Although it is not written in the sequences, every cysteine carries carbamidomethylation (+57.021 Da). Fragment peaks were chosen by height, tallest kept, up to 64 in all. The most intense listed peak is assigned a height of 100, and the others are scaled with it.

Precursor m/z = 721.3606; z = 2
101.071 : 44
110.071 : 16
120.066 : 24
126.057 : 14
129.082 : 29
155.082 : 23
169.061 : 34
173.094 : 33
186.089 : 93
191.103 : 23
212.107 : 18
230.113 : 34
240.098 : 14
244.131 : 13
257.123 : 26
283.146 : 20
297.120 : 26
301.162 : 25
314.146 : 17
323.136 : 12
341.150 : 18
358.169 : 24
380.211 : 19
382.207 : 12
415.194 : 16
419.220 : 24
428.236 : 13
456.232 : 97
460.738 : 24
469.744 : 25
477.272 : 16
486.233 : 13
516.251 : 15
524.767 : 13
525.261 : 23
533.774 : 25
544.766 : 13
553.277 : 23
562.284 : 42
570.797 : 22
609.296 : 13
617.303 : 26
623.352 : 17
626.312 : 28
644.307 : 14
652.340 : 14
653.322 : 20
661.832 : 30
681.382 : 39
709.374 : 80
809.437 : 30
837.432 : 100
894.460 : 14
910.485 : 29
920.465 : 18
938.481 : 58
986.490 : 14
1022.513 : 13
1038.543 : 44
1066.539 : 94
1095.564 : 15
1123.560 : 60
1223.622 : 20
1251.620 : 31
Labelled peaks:
* 837.432 = b8
* 456.232 = b4
* 1066.539 = b10
* 186.089 = b2
* 709.374 = b7
* 1123.560 = b11
* 938.481 = b9
* 101.071 = imm(Q)
* 1038.543 = a10
* 562.284 = b11^2
* 681.382 = a7
* 169.061 = b2-NH3
* 230.113 = internal QT
* 173.094 = y2-H2O
* 1251.620 = b12
* 809.437 = a8
* 661.832 = b13^2
* 910.485 = a9
* 626.312 = b12^2
* 257.123 = internal GQA
* 617.303 = b12-H2O^2
* 469.744 = b9^2
* 533.774 = b10^2
* 120.066 = y1
* 419.220 = b8^2
* 460.738 = b9-H2O^2
* 358.169 = y4-H2O
* 155.082 = internal PG
* 525.261 = b10-NH3^2
* 191.103 = y2
* 653.322 = b13-NH3^2
* 1223.622 = a12
* 920.465 = b9-H2O
* 314.146 = internal QGQ
* 415.194 = internal QTQG
* 1095.564 = a11
* 986.490 = y10
* 486.233 = y5-H2O
* 428.236 = a4
* 524.767 = b10-H2O^2
* 382.207 = internal PGVQ
Putative peptide: GQNRPGVQTQGQAT
Posterior probability: 0.99
Other possibilities: -
Monoisotopic mass: 1440.7070 Da
Mass error: -0.2 ppm
From protein: Cornulin (CRNN, Q9UBG3)
Order not shown by the fragments: G1-Q2, N3-R4, P5-V7

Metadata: Sample organism: Homo sapiens. Saliva in urea buffer, reduced with TCEP, alkylated with IAA, SP3 bead cleanup, trypsin/Lys-C digestion; nanoAcquity BEH C18 nanoLC (160 min gradient) coupled to Q Exactive, data-dependent top-12, label-free. Recorded for this sample: material: saliva. Digested with trypsin. The data come from Q Exactive.